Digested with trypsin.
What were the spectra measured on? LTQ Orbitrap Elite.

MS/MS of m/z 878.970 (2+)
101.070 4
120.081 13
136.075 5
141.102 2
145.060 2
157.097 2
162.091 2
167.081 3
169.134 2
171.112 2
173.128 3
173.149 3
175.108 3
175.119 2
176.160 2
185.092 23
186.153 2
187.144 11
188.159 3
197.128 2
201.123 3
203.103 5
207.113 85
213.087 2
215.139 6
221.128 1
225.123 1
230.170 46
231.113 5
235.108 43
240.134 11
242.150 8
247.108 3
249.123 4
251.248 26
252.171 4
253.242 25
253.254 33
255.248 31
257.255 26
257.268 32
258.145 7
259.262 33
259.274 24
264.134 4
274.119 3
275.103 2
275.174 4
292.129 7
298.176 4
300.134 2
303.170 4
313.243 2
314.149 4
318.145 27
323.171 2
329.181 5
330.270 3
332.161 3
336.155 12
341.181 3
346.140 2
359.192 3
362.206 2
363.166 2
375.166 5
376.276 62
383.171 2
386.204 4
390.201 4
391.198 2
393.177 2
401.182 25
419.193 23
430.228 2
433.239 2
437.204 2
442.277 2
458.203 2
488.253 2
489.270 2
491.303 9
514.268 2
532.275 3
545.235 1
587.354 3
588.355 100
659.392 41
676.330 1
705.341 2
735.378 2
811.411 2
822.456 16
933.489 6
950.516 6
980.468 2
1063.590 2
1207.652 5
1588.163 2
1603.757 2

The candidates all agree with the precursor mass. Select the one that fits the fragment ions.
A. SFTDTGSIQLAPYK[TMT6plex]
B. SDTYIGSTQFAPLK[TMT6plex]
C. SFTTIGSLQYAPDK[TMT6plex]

Candidate C. Matched fragment ions of the b and y series: 3 for A, 1 for B and 11 for C.

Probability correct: 99%
Annotated peaks:
101.070	imm Q
120.081	imm F
136.075	imm Y
145.060	internal GS
171.112	internal IG
173.128	internal SL-CO
175.108	internal TT-CO
185.092	internal PD-CO
187.144	internal TI-CO
197.128	internal TI-H2O
201.123	internal SL
203.103	internal TT
207.113	a2+
213.087	internal PD
215.139	internal TI
221.128	internal FT-CO
230.170	whole tag
231.113	internal FT-H2O
235.108	b2+
240.134	internal IGS-H2O
242.150	internal LQ
249.123	internal FT
258.145	internal IGS
264.134	internal QY-CO
292.129	internal QY
318.145	b3-H2O+
329.181	internal SLQ
332.161	internal YAP
336.155	b3+
359.192	internal TIGS
363.166	internal QYA
376.276	y1+
386.204	internal GSLQ
419.193	b4-H2O+
437.204	b4+
491.303	y2+
532.275	b5-H2O+
588.355	y3+
659.392	y4+
676.330	b7-H2O+
822.456	y5+
933.489	y6-NH3+
950.516	y6+
1063.590	y7+
1207.652	y9+